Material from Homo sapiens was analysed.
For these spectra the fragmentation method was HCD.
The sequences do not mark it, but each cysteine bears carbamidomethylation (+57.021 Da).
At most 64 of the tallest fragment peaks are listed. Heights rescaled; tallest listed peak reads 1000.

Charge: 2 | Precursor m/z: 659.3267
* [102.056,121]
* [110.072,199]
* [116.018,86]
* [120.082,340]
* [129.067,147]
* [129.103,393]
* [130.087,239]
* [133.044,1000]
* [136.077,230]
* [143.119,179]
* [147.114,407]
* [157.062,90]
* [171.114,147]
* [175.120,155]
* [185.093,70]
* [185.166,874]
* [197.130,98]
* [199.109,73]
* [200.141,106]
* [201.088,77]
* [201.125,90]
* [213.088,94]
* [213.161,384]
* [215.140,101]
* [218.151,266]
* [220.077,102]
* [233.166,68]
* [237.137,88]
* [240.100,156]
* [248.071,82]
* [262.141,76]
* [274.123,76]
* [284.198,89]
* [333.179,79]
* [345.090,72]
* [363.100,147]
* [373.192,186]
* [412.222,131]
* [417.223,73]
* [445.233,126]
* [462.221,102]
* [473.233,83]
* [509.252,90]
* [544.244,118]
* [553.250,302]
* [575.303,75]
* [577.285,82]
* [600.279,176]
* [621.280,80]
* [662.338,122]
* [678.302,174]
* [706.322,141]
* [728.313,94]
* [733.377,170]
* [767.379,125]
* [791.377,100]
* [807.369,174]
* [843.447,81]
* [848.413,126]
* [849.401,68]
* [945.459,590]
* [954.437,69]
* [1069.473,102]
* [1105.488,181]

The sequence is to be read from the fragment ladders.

The precursor, m/z 659.3267 with charge state 2+, has neutral mass 1316.639 Da.

Starting from water plus a proton (19.018), the y series reads from the C-terminus:
y1 147.114: +128.096 = K
y2 218.151: +71.037 = A
y3 333.179: +115.028 = D
y4 462.221: +129.042 = E
y5 575.303: +113.082 = L/I
y6 662.338: +87.035 = S
y7 733.377: +71.039 = A
y8 848.413: +115.036 = D
y9 945.459: +97.046 = P
y10 1105.488: +160.029 = C(+57.02)
End of the y ladder to MH+: 212.16 = possibly L/I + V

We read the b series from the N-terminus, starting from a proton (1.007):
b2 213.161: +212.154 = possibly L/I + V
b3 373.192: +160.031 = C(+57.02)

The steps fix <gap 212.154>CPDASLEDAK, where a mass stands for residues that they leave open. Leu and Ile weigh the same, so both are written L.

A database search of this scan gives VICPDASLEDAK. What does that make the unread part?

VI accounts for the 212.154 gap (calc. 212.152).
The peptide's calculated mass is 1316.628 Da.

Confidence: 0.99
Fragment matches: imm(C(cam)) = 133.044, a2 = 185.166, y9 = 945.459, y1 = 147.114, y1-H2O = 129.103, b2 = 213.161, y10++ = 553.250, y2 = 218.151, y1-NH3 = 130.087, b3 = 373.192, y10 = 1105.488, y7 = 733.377, y8 = 848.413, y6 = 662.338, imm(E) = 102.056, y10-H2O++ = 544.244, y2-H2O = 200.141, y4 = 462.221, int PD = 213.088, y2-NH3 = 201.125, y9++ = 473.233, y3 = 333.179, int IC = 274.123, y5 = 575.303, int PD-CO = 185.093